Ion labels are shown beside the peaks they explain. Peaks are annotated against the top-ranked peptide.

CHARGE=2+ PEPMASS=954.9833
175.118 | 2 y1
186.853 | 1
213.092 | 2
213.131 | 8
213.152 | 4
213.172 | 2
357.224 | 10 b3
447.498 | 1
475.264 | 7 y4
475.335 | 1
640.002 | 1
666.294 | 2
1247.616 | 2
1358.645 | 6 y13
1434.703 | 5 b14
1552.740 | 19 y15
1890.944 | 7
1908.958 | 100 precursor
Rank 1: LSRPPPPATPSSMDVNSR - 60% / none of these - 40%
Precursor neutral mass: 1907.952 Da

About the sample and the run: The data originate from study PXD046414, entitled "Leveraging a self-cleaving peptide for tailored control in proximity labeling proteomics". The biological material was derived from Homo sapiens. Protease for the digest: trypsin. Data were collected on Q Exactive HF. Fragments with a clear isotope pattern were recalculated as singly charged ions.